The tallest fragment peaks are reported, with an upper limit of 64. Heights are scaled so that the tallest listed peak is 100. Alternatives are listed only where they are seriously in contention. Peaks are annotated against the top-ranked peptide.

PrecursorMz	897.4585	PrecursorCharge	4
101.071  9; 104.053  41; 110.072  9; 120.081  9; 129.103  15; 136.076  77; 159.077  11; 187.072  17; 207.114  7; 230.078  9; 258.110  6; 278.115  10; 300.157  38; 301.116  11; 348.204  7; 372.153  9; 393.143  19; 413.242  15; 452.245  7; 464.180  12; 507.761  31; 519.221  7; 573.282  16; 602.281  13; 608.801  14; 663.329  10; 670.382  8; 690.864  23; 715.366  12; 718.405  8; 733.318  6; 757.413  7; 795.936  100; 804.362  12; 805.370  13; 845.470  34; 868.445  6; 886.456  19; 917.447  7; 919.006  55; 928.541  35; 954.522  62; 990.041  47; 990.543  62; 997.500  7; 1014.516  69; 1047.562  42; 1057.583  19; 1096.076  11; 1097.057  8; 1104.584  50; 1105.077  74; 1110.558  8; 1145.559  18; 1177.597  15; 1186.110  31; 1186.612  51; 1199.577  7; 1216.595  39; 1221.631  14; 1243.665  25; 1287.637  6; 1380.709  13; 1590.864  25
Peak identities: 718.405 y6; 928.541 y8; 1057.583 y9; 1243.665 y10; 690.864 y11++; 1590.864 y13; 795.936 y13++; 845.470 y14++; 919.006 y15++; 954.522 y16++; 990.041 y17++; 1047.562 y18++; 1104.584 y19++; 1186.110 y20++; 1221.631 y21++; 187.072 b2; 300.157 b3; 413.242 b4; 670.382 b6; 757.413 b7; 886.456 b8; 1014.516 b9; 507.761 b9++; 1145.559 b10; 573.282 b10++; 1216.595 b11; 608.801 b11++; 129.103 y1-H2O; 1177.597 y20-NH3++; 868.445 b8-H2O; 1199.577 b11-NH3; 159.077 a2; 230.078 int ND; 258.110 int EQ; 278.115 int YN; 301.116 int NDA; 348.204 int PLH; 372.153 int NDAA; 393.143 int YND; 464.180 int AYND; 663.329 int PLHWE; 101.071 immonium Q; 104.053 immonium M; 110.072 immonium H; 120.081 immonium F; 136.076 immonium Y; 990.543 y17++ M+1; 1105.077 y19++ M+1; 1186.612 y20++ M+1
Top candidate: DALLKESEQMAYNDAAFVPLHWEPLSWAARK
Confidence: 0.99
Mass error: +9.3 ppm; Matched intensity: 91%; Protein match: Oligopeptide/dipeptide ABC transporter, periplasmic oligopeptide/dipeptide-binding protein (DVU_0169, Q72FP4); Residues whose order the peaks leave open: D1-A2, K5-E6, P19-L20, P24-L25, S26-K31

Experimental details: Organisms in this study: Nitratidesulfovibrio vulgaris str. Hildenborough and Methanococcus maripaludis S2. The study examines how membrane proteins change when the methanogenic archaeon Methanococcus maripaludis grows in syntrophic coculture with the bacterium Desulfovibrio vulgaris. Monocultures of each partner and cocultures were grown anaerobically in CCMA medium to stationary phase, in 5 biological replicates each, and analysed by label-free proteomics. Sample conditions: material: whole cells; medium: CCMA medium, anaerobic, 37 °C; time: stationary phase. The protein sample was treated with trypsin for digestion. Acquisition: HCD on Orbitrap Exploris 480.